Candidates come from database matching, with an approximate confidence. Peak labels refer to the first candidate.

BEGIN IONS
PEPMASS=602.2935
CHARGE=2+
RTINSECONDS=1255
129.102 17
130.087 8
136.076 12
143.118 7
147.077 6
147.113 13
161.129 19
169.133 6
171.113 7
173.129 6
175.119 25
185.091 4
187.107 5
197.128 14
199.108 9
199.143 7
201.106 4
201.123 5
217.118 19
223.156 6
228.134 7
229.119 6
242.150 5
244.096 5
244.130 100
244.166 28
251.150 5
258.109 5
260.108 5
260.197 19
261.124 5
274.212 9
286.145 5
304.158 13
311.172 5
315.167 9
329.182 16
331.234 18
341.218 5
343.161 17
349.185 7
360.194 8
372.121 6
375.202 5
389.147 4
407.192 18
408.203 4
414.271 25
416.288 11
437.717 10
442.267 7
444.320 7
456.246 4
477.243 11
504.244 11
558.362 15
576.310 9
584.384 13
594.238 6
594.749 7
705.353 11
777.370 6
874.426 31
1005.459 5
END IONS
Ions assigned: y1 +R at 175.12, y2 +E at 304.16, y3 +A at 375.20, y4 +E at 504.24, y7 +SSV at 777.37, y8 +P at 874.43, y8^2+ at 437.72, y9 +M at 1005.46, b2 +TP at 199.11, a2 at 171.11
Plausible peptides:
- TPMPSSVEAER, 90%
Mods: none
Elemental formula: C49H82N14O19S
Theoretical neutral mass: 1202.5601 Da
Mass error: +10.2 ppm
Explained intensity: 17%
Cleavages seen: 7 of 10
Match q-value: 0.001
From protein: Nuclear distribution protein nudE homolog 1 (NDE1, Q9NXR1)
Position in protein: 191-201
Taxon: Homo sapiens
Observed mass: 1202.572 Da
Order taken from the database: T1-P2, S5-V7

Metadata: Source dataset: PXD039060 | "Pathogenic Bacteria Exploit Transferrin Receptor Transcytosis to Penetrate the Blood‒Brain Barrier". Organism(s): Homo sapiens. Conditions of this sample: strain: HBMEC (human brain microvascular endothelial cells). Proteins were digested with trypsin. Acquired on Q Exactive HF with HCD.